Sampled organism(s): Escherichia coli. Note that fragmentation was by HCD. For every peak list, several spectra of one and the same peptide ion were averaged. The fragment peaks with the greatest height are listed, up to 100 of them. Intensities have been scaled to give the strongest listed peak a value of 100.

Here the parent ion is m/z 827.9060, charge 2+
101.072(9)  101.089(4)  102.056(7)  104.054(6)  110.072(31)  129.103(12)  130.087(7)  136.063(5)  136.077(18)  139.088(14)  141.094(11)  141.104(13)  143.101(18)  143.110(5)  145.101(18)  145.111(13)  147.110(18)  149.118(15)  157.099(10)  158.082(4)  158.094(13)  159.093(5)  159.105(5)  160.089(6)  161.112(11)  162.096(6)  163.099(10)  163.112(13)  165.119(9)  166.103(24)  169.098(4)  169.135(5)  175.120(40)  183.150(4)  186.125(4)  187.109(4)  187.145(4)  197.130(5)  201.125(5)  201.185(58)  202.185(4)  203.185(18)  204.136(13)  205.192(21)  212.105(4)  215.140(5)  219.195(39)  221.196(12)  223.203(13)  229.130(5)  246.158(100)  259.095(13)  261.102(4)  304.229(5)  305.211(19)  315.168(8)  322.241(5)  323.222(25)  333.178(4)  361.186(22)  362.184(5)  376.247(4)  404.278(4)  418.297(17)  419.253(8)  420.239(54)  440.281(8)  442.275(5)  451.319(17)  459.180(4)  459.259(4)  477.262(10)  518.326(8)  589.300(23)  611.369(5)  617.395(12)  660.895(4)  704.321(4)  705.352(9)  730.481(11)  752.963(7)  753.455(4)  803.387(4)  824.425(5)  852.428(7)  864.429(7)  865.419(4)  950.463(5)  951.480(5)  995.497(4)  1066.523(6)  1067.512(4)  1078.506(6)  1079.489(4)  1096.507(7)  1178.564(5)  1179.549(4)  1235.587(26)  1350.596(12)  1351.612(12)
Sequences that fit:
1. [iTRAQ8plex]-DGPMFVDLDDAR - very high
Mods: an iTRAQ 8-plex tag on the N-terminus; Share of listed intensity explained: 33%; Species: Escherichia coli; Residues the ladder does not order: P3-M4, L8-D9
Peaks accounted for: 104.05: immonium M; 158.09: y1-NH3+; 175.12: y1+; 229.13: y2-NH3+; 246.16: y2+; 305.21: intact tag; 361.19: y3+; 362.18: y3+ isotope; 420.24: b1+; 459.18: y4-NH3+; 459.26: b2-H2O+; 477.26: b2+; 589.30: y5+; 704.32: y6+; 705.35: b4+; 803.39: y7+; 824.43: a5+; 852.43: b5+; 950.46: y8+; 951.48: b6+; 1066.52: b7+; 1067.51: b7+ isotope; 1178.56: y10+; 1179.55: y10+ isotope; 1235.59: y11+